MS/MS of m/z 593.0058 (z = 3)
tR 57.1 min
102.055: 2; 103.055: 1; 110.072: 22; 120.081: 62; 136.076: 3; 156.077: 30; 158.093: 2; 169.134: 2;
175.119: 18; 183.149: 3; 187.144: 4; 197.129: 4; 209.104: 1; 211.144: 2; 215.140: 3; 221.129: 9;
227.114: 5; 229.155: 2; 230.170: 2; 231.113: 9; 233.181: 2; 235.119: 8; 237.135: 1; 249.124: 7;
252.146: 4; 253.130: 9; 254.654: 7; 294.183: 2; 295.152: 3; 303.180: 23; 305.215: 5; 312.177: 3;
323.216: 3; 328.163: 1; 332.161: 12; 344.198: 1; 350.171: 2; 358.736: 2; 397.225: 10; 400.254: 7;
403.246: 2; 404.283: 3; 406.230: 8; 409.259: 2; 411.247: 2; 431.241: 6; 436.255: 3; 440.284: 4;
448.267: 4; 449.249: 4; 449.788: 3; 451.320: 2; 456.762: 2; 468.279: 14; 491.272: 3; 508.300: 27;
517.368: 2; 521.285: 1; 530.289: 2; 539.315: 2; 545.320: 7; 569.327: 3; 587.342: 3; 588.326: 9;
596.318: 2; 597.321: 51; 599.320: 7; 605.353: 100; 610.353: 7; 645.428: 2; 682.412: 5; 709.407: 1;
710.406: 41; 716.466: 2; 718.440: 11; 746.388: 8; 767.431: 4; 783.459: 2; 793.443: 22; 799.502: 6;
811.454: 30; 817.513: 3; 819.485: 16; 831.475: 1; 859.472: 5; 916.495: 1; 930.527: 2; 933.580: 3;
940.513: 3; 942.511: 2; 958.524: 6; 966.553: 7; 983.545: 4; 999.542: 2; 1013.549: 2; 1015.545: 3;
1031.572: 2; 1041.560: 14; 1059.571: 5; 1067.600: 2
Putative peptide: (+304.21)-YEITFTLPPVHR, probability 99%
Elemental formula: C78[13C]7H130N18[15N]2O21; Monoisotopic mass: 1775.9895 Da; Precursor error: +3.4 ppm; Matched intensity: 75%; Source protein: Adipose-secreted signaling protein (ADISSP, Q9GZN8); Observed mass: 1775.996 Da
Fragment assignments:
mz,ion
175.119,y_1
312.177,y_2
411.247,y_3
508.300,y_4
254.654,y_4^2+
605.353,y_5
303.180,y_5^2+
718.440,y_6
819.485,y_7
966.553,y_8
1067.600,y_9
468.279,b_1
597.321,b_2
710.406,b_3
811.454,b_4
958.524,b_5
1059.571,b_6
158.093,y_1-NH3
295.152,y_2-NH3
491.272,y_4-NH3
588.326,y_5-NH3
793.443,b_4-H2O
940.513,b_5-H2O
1041.560,b_6-H2O
440.284,a_1
569.327,a_2
682.412,a_3
783.459,a_4
930.527,a_5
1031.572,a_6
169.134,internal-PV-CO
183.149,internal-LP-CO
187.144,internal-IT-CO
197.129,internal-PV
211.144,internal-LP
215.140,internal-IT
221.129,internal-TF-CO
231.113,internal-TF-H2O
237.135,internal-VH
249.124,internal-TF
294.183,internal-PPV
332.161,internal-TFT-H2O
350.171,internal-TFT
431.241,internal-PPVH
102.055,immonium E
110.072,immonium H
120.081,immonium F
136.076,immonium Y
305.215,cleaved tag

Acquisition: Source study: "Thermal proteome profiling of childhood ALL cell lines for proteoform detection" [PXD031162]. Derived from Homo sapiens. Conditions of this sample: material: cells; health: childhood B cell precursor acute lymphoblastic leukemia; extract: soluble protein after heat treatment; fraction: 55. Proteins were proteolysed with trypsin. Acquired on Q Exactive HF with HCD.